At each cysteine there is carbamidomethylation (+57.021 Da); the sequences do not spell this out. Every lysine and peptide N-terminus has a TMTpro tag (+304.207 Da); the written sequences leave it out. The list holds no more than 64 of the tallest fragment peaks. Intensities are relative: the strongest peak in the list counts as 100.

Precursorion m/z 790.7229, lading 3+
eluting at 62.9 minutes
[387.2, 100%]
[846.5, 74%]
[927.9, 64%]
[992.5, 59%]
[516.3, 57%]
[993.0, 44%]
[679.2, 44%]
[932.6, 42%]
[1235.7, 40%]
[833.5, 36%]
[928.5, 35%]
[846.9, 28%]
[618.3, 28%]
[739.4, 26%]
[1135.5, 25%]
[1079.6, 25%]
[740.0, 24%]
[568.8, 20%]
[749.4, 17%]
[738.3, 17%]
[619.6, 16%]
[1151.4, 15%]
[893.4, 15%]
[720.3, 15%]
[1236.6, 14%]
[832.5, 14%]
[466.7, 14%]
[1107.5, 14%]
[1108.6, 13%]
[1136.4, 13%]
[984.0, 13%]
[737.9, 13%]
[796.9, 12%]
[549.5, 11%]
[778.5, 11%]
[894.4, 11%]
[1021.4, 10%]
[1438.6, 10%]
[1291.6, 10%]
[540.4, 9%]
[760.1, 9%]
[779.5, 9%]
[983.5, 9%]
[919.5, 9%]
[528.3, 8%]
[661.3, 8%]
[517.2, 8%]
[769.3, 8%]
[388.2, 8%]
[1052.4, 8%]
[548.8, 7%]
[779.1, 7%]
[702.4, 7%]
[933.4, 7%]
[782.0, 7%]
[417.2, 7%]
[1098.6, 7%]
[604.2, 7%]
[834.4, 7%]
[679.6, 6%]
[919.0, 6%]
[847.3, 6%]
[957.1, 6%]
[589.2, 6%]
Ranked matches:
#1 GADATIVM(ox)GVNQDVYEPDR (prob. 99%)
Calculated mass: 2369.1494 Da; Precursor mass error: -1.1 ppm; Share of listed intensity explained: 67%; Bond coverage: 11 of 18; Organism: Streptomyces formicae; Order taken from the database: G1-I6, G9-V10, P17-D18
Fragment ions:
| m/z | ion |
|---|---|
| 387.2 | y3 |
| 516.3 | y4 |
| 679.2 | y5 |
| 778.5 | y6 |
| 893.4 | y7 |
| 1021.4 | y8 |
| 1135.5 | y9 |
| 1291.6 | y11 |
| 1438.6 | y12 |
| 769.3 | y13^2 |
| 833.5 | b6 |
| 417.2 | b6^2 |
| 932.6 | b7 |
| 1079.6 | b8 |
| 540.4 | b8^2 |
| 1235.7 | b10 |
| 739.4 | b12^2 |
| 796.9 | b13^2 |
| 846.5 | b14^2 |
| 927.9 | b15^2 |
| 992.5 | b16^2 |
| 1098.6 | b18^2 |
| 661.3 | y5-H2O |
| 702.4 | b5-H2O |
| 919.0 | b15-H2O^2 |
| 983.5 | b16-H2O^2 |
| 618.3 | b10^2 or y10^2 |
| 720.3 | b5 or y12^2 |
| 388.2 | y3 iso1 |
| 517.2 | y4 iso1 |
| 834.4 | b6 iso1 |
| 894.4 | y7 iso1 |
| 933.4 | b7 iso1 |
| 1136.4 | y9 iso1 |
| 1236.6 | b10 iso1 |

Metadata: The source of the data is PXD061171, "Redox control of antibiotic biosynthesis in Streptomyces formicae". Organism(s): Streptomyces formicae. Digestion: trypsin. Instrument: Orbitrap Eclipse; fragmentation: CID. Fragments were measured at unit resolution, so match them within 0.5 m/z.